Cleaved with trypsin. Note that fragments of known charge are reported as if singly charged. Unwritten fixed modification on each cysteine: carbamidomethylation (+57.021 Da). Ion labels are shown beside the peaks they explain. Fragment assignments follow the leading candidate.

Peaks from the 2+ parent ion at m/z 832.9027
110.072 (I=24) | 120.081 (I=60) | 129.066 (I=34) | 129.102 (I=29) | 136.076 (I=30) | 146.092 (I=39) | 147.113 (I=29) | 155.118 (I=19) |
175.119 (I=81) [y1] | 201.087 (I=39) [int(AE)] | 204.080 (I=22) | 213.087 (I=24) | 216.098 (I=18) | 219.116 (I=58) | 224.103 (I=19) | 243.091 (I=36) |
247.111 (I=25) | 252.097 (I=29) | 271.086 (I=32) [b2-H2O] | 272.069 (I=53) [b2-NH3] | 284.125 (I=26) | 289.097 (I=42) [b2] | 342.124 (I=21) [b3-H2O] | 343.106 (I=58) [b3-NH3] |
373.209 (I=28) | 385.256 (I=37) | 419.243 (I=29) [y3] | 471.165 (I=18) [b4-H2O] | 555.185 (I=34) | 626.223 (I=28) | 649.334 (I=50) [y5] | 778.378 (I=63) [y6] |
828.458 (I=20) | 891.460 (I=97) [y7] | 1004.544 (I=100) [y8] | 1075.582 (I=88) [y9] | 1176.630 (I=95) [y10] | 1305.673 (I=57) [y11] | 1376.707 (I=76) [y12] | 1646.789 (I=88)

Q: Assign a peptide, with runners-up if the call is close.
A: QCAETALLETELMR
Probability: 0.99
Also possible: none in contention

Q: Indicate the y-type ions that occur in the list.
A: y1, y3, y5, y6, y7, y8, y9, y10, y11 and y12.

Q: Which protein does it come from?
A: Ubiquitin conjugation factor E4 B (LOC118272028, A0A9R0DM84, Spodoptera frugiperda), residues 769 to 782; it is shared, with other genes numbering 1.

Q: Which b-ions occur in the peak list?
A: b2.